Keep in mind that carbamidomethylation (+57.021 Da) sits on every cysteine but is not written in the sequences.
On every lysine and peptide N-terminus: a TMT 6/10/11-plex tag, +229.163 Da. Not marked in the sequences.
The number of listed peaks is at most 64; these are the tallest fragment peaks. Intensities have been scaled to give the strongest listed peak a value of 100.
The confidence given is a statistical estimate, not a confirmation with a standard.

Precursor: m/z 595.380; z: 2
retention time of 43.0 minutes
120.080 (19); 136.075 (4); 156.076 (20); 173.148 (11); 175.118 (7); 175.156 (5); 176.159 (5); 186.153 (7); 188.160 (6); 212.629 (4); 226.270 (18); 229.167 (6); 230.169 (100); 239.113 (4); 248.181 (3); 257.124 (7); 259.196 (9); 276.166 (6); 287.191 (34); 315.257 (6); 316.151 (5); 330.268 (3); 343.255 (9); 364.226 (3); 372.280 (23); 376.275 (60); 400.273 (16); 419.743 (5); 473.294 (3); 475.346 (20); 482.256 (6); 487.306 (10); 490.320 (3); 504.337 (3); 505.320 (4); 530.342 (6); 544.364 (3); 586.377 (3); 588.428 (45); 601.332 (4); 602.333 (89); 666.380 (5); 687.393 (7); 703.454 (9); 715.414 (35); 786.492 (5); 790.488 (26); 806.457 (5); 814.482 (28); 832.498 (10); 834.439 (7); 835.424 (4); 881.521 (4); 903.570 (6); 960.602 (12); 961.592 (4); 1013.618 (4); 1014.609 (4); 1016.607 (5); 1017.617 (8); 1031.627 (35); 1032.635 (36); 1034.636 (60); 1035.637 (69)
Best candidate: IGSVEVK (likely, 65%); LGSVEVK (unlikely, 25%)
Leucine and isoleucine cannot be told apart here.
Ions assigned for the first candidate:
120.080 (19) ?; 136.075 (4) ?; 156.076 (20) ?; 173.148 (11) ?; 175.118 (7) ?; 175.156 (5) ?; 176.159 (5) ?; 186.153 (7) ?; 188.160 (6) ?; 212.629 (4) ?; 226.270 (18) ?; 229.167 (6) ?; 230.169 (100) cleaved tag; 239.113 (4) ?; 248.181 (3) ?; 257.124 (7) ?; 259.196 (9) ?; 276.166 (6) ?; 287.191 (34) ?; 315.257 (6) a1; 316.151 (5) internal SVE; 330.268 (3) ?; 343.255 (9) b1; 364.226 (3) ?; 372.280 (23) a2; 376.275 (60) y1; 400.273 (16) b2; 419.743 (5) ?; 473.294 (3) ?; 475.346 (20) y2; 482.256 (6) ?; 487.306 (10) b3; 490.320 (3) ?; 504.337 (3) ?; 505.320 (4) ?; 530.342 (6) ?; 544.364 (3) ?; 586.377 (3) b4; 588.428 (45) ?; 601.332 (4) ?; 602.333 (89) ?; 666.380 (5) ?; 687.393 (7) ?; 703.454 (9) y4; 715.414 (35) b5; 786.492 (5) a6; 790.488 (26) y5; 806.457 (5) ?; 814.482 (28) b6; 832.498 (10) ?; 834.439 (7) ?; 835.424 (4) ?; 881.521 (4) ?; 903.570 (6) ?; 960.602 (12) ?; 961.592 (4) ?; 1013.618 (4) ?; 1014.609 (4) ?; 1016.607 (5) ?; 1017.617 (8) ?; 1031.627 (35) ?; 1032.635 (36) ?; 1034.636 (60) ?; 1035.637 (69) ?

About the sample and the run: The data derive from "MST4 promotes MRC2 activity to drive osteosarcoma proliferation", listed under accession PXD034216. The sample originates from Homo sapiens. Conditions of this sample: strain: SaOS-2; material: osteosarcoma cells; tmt mix: MST4 overexpression and empty vector control, three replicates each. Protein cleavage by trypsin. The measurements used Orbitrap Fusion as the mass spectrometer and HCD for fragmentation.